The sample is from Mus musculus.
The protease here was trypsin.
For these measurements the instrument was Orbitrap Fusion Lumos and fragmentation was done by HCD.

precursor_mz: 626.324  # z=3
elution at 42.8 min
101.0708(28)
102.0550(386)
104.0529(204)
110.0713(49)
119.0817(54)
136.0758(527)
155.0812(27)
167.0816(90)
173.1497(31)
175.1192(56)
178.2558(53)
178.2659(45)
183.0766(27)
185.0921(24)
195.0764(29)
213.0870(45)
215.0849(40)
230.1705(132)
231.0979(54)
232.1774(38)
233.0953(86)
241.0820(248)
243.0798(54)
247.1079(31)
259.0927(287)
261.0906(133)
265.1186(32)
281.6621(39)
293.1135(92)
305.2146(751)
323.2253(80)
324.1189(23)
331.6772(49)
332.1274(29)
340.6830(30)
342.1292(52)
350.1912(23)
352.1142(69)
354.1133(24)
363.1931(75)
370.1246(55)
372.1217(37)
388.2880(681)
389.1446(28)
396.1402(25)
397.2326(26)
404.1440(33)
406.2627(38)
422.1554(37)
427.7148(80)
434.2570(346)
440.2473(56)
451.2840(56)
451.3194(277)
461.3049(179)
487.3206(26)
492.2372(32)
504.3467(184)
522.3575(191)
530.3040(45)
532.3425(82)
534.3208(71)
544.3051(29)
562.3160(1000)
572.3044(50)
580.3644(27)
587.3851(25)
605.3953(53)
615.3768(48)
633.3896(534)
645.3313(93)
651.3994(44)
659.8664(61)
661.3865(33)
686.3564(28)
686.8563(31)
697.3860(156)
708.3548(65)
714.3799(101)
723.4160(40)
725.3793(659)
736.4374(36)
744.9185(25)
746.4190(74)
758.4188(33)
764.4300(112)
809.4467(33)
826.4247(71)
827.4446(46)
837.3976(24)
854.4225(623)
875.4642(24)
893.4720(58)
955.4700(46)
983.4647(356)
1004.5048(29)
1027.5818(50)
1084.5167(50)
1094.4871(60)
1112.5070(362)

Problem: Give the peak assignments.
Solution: 451.3194 y_1, 434.2570 b_1, 562.3160 b_2, 725.3793 b_3, 854.4225 b_4, 983.4647 b_5, 1112.5070 b_6, 544.3051 b_2-18, 708.3548 b_3-17, 837.3976 b_4-17, 1094.4871 b_6-18, 406.2627 a_1, 534.3208 a_2, 697.3860 a_3, 826.4247 a_4, 955.4700 a_5, 1084.5167 a_6, 404.1440 internal YEE-18, 422.1554 internal YEE, 101.0708 immonium Q, 102.0550 immonium E, 136.0758 immonium Y, 305.2146 tag ion

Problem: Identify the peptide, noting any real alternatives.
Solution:
#1 (+304.21)-EQYEEEQEGK(+304.21), 0.90

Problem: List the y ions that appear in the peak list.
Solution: y1.

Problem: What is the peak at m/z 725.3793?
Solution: m/z 725.3793 is due to b_3, that is, the first 3 residues (EQY), charge 1+.